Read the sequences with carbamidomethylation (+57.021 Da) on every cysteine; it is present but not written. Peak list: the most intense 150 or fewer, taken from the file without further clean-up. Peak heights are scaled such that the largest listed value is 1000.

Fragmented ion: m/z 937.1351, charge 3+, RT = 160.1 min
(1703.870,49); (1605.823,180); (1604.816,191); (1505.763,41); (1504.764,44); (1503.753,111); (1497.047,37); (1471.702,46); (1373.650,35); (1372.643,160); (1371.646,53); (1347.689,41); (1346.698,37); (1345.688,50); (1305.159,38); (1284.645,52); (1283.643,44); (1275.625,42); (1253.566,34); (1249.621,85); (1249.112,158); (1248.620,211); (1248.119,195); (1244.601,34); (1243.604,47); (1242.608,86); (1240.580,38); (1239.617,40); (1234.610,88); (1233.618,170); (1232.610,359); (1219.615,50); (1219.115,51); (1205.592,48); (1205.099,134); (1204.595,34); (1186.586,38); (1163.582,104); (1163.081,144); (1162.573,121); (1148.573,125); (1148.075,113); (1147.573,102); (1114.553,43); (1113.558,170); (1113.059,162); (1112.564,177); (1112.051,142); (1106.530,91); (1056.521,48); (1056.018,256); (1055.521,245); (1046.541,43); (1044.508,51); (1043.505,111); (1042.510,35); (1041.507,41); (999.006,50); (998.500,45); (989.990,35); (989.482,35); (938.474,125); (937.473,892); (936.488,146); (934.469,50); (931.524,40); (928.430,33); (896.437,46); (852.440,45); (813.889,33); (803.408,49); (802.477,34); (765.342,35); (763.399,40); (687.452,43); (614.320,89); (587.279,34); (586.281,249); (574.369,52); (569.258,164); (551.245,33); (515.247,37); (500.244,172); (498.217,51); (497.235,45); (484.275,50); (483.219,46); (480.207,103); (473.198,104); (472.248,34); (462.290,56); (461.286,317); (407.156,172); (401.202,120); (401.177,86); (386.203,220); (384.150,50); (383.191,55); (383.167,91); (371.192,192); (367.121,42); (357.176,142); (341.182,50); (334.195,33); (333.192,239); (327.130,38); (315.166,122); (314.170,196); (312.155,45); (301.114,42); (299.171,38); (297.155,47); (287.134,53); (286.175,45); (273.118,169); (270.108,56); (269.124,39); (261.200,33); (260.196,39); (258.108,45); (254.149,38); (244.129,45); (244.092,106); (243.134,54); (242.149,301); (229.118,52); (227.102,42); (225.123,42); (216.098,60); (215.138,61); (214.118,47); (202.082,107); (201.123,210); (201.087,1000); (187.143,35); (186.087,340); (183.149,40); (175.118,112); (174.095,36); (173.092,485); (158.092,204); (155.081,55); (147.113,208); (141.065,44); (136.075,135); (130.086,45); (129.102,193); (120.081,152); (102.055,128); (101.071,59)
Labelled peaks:
101.071,Q immonium
102.055,E immonium
129.102,y(1)-H2O
130.086,y(1)-NH3
136.075,Y immonium
147.113,y(1)
158.092,int(NA-CO)
173.092,a(2)
174.095,a(2) isotope
186.087,int(NA)
187.143,int(TI-CO)
201.087,b(2)
201.123,int(IS)
202.082,int(SN)
215.138,int(TI)
216.098,int(DQ-CO)
225.123,int(EI-H2O)
229.118,int(ID)
243.134,int(EI)
244.092,int(DQ)
273.118,int(SNA)
286.175,a(3)
297.155,int(ISN-H2O)
299.171,int(NAI)
314.170,b(3)
315.166,int(ISN)
333.192,y(2)
334.195,y(2) isotope
357.176,int(IDQ)
383.191,b(4)-H2O
386.203,int(ISNA)
401.202,b(4)
407.156,int(DQY)
461.286,y(3)
462.290,y(3) isotope
497.235,b(5)-H2O
498.217,b(5)-NH3
515.247,b(5)
569.258,b(6)-NH3
574.369,y(4)
586.281,b(6)
587.279,b(6) isotope
687.452,y(5)
802.477,y(6)
852.440,y(15)²⁺
931.524,y(7)
989.482,y(17)-NH3²⁺
989.990,y(17)-NH3²⁺ isotope
1046.541,y(8)
1055.521,y(18)²⁺
1056.018,y(18)²⁺ isotope
1056.521,y(18)²⁺ 2nd isotope
1112.051,y(19)²⁺
1147.573,y(20)²⁺
1148.075,y(20)²⁺ isotope
1148.573,y(20)²⁺ 2nd isotope
1186.586,b(11)-H2O
1204.595,b(11)
1205.592,b(11) isotope
1232.610,y(10)
1233.618,y(10) isotope
1239.617,y(22)-NH3²⁺
1248.119,y(22)²⁺
1248.620,y(22)²⁺ isotope
1249.112,y(22)²⁺ 2nd isotope
1249.621,y(22)²⁺ 3rd isotope
1345.688,y(11)
1346.698,y(11) isotope
1503.753,y(13)
1504.764,y(13) isotope
1505.763,y(13) 2nd isotope
1604.816,y(14)
1605.823,y(14) isotope
1703.870,y(15)
Proposed sequence: AEISNAIDQYVTGTIGEDEDLIKWK picked at isotope +1
Confidence: probable
Modified residues: none | Theoretical neutral mass: 2807.3865 Da | From protein: Bifunctional purine biosynthesis protein ATIC (ATIC, P31939) | Measured neutral mass: 2808.383 Da (M+1 peak) | Order taken from the database: A1-E2, D8-Y10, G13-T14, G16-E17

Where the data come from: Origin (species): Homo sapiens. The sample: method: strong cation exchange fractionation; extract: strong cation exchange peptide fraction; fraction: SCX fraction 5. Proteins were subjected to digestion with trypsin. Peptides were fragmented with HCD.